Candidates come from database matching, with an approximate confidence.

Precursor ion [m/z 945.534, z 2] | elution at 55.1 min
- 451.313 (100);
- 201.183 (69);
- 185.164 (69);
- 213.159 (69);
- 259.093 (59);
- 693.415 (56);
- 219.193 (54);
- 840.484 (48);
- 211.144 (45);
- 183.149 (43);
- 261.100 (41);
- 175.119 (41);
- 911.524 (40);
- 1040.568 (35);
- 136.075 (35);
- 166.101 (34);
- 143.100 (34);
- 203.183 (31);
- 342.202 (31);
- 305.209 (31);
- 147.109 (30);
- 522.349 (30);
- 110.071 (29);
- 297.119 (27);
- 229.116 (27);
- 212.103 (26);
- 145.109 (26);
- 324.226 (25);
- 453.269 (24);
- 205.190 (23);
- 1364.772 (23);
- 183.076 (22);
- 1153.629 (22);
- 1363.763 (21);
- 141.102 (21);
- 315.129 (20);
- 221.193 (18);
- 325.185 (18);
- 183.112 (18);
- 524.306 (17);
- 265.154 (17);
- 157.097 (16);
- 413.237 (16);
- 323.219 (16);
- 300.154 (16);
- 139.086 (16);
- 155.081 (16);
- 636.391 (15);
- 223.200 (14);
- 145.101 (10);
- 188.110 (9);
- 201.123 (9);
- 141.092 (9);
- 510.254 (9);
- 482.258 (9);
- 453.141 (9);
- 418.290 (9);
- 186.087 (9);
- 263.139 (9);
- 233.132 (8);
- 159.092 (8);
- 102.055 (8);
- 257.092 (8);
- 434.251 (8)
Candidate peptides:
1. IVEANPLLEAFGNAK[iTRAQ8plex] (99%)
PTMs: an iTRAQ 8-plex tag on K15 | Chemical formula: C79[13C]7H140N21[15N]O25 | Calculated mass: 1889.0565 Da | Share of listed intensity explained: 45% | Backbone bonds with an ion: 12 of 14 | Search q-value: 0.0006
Annotated peaks: 451.313 -> y1; 522.349 -> y2; 636.391 -> y3; 693.415 -> y4; 840.484 -> y5; 911.524 -> y6; 1040.568 -> y7; 1153.629 -> y8; 1363.763 -> y10; 213.159 -> b2; 342.202 -> b3; 413.237 -> b4; 510.254 -> b5-NH3; 185.164 -> a2; 297.119 -> int(EAN-H2O); 300.154 -> int(VEA); 315.129 -> int(EAN); 324.226 -> int(PLL); 325.185 -> int(NPL); 453.269 -> int(PLLE); 524.306 -> int(PLLEA); 102.055 -> immonium E; 305.209 -> whole tag; 1364.772 -> y10+i

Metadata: Digestion protease: trypsin. The mass spectrometer was Q Exactive.